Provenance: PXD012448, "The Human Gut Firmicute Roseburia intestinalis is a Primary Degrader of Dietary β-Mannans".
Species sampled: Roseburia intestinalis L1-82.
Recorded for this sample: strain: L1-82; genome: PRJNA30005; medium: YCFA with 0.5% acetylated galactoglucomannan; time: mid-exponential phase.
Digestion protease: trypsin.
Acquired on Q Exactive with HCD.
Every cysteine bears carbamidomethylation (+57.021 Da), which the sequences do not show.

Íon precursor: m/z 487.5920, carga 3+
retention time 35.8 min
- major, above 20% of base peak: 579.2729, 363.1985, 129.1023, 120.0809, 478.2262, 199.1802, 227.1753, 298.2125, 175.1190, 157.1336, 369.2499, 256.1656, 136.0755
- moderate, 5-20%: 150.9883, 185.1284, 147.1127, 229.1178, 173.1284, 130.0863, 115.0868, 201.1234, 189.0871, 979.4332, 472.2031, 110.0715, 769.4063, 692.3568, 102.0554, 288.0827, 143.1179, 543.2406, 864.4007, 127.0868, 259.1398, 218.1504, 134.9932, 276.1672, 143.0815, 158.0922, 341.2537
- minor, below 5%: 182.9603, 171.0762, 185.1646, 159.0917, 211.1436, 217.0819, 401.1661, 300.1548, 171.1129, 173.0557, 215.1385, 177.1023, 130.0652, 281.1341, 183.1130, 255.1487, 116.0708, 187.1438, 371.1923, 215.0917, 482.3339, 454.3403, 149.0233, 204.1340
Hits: {"ILAALDGDITDSTR": "99%"}
Modifications: none
Calculated mass: 1459.7518 Da
Explained intensity: 67%
Backbone bonds with an ion: 11 of 13
Organism: Roseburia intestinalis
Precursor neutral mass: 1459.754 Da
Order taken from the database: G7-D8
Ion assignments:
mz,ion
115.0868,int AA-CO
143.0815,int AA
157.1336,int LA-CO
158.0922,y1-NH3
171.0762,int ST-H2O
173.0557,int DG
175.1190,y1
185.1284,int LA
187.1438,int IT-CO
189.0871,int ST
199.1802,a2
201.1234,int LD-CO
215.1385,int IT
217.0819,int TD
227.1753,b2
229.1178,int LD
256.1656,int LAA
259.1398,y2-NH3
276.1672,y2
281.1341,y5-H2O++
288.0827,int DGD
298.2125,b3
300.1548,int ALD
341.2537,a4
363.1985,y3
369.2499,b4
371.1923,int AALD
401.1661,int LDGD
454.3403,a5
478.2262,y4
482.3339,b5
579.2729,y5
692.3568,y6
769.4063,b8
864.4007,y8
979.4332,y9